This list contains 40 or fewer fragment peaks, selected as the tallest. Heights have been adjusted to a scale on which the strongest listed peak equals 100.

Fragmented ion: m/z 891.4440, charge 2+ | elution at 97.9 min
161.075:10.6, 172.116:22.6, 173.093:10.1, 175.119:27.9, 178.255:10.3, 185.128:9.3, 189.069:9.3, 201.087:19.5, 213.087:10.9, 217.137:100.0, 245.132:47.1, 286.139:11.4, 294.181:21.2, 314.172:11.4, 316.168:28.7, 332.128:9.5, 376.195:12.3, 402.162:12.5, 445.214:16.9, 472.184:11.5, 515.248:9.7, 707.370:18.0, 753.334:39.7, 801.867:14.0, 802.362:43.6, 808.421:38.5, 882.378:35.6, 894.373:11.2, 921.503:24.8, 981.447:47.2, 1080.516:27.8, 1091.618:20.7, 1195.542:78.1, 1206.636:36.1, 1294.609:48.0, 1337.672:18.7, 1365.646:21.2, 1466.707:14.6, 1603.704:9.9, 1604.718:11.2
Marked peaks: 217.137 a2, 245.132 b2, 286.139 int(N[Deamidated]GL), 294.181 y2, 314.172 int(IAE), 316.168 b3, 332.128 int(AEM), 402.162 int(TGNE), 445.214 b4, 707.370 y6, 808.421 y7, 921.503 y8, 1091.618 y10, 1206.636 y11, 1337.672 y12, 1466.707 y13
Candidate: MIAEMN[Deamidated]GLITGNEIFK, high
Mods: deamidation on N6
Chemical formula: C78H128N18O25S2
Calculated monoisotopic mass: 1780.8739 Da
Bonds covered: 9 of 15
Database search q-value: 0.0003
Observed mass: 1780.873 Da
Order taken from the database: M1-I2, G7-L8, G11-I14, F15-K16

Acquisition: The material is from Moorella thermoacetica ATCC 39073. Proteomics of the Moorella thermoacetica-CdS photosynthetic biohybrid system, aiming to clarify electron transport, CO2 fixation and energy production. Sample conditions: strain: ATCC 39073. Proteins were cut into peptides with trypsin. Data were collected with HCD fragmentation on Orbitrap Fusion Lumos.